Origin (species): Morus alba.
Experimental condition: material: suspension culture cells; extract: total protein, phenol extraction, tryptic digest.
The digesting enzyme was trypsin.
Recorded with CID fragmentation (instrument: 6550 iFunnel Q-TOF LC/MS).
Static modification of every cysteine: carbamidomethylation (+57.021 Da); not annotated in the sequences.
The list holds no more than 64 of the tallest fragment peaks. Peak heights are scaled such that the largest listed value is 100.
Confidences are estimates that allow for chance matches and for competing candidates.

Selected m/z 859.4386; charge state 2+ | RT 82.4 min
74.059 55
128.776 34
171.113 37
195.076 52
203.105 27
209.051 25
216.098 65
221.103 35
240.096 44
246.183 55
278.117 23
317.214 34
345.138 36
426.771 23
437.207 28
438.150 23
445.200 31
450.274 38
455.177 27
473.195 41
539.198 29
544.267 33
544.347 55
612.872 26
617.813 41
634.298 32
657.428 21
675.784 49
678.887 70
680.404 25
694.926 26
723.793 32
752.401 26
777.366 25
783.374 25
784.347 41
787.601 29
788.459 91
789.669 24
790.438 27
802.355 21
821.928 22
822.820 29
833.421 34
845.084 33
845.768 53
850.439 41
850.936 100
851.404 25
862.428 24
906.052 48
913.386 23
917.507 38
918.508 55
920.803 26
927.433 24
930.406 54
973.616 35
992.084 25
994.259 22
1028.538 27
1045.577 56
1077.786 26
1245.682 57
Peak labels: 246.183 -> y2 +VK, 317.214 -> y3 +A, 544.347 -> y5 +NL, 657.428 -> y6 +L, 788.459 -> y7 +M, 917.507 -> y8 +E, 1045.577 -> y9 +Q, 1245.682 -> y11 +TV, 216.098 -> b2 +TN, 345.138 -> b3 +E, 473.195 -> b4 +Q, 930.406 -> b8, 1028.538 -> y9-NH3, 783.374 -> b7-H2O, 784.347 -> b7-NH3, 913.386 -> b8-NH3, 74.059 -> a1, 445.200 -> a4, 850.439 -> parent-H2O^2+, 850.936 -> parent-NH3^2+
Assignment: TNEQTVQEMLNLAVK
Confidence: confident, 99%
Modified residues: none | Error: -5.2 ppm | Explained intensity: 40% | Cleavages seen: 10 of 14 | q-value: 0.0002 | Observed mass: 1716.863 Da | Residues the ladder does not order: T1-N2, T5-V6, N11-L12, V14-K15